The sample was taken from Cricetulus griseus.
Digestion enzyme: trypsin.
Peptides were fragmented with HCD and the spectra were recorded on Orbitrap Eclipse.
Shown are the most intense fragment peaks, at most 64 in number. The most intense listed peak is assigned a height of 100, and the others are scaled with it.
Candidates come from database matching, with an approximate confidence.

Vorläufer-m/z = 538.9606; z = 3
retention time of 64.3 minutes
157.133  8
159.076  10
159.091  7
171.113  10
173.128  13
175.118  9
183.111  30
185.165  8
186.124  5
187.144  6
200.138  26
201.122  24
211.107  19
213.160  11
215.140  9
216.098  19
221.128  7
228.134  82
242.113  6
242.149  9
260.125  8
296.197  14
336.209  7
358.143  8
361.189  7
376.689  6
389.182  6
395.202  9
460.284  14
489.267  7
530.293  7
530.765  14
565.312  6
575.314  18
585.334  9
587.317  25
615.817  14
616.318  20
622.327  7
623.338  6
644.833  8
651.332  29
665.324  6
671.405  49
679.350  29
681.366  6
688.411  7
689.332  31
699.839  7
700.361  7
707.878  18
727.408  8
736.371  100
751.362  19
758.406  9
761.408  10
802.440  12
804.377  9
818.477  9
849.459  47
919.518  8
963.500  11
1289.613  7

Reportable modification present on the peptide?
None to report.

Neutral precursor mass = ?
1613.860 Da, calculated as (m/z − 1.00728) × 3.

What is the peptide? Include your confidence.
{"VTIAGLAGKDPVQCSR": "secure, 99%"}

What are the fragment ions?
173.13 is a2; 175.12 is y1; 183.11 is b2-18; 201.12 is b2; 242.15 is internal IAG; 296.20 is b3-18; 530.77 is y10^2; 587.32 is y11^2; 615.82 is y12^2; 616.32 is y12^2 M+1; 651.33 is y13^2; 689.33 is y6; 707.88 is y14^2; 758.41 is y15^2; 804.38 is y7

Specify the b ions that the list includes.
b2.

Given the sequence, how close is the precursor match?
By calculation the m/z is 538.9593, which means an error of +2.5 ppm.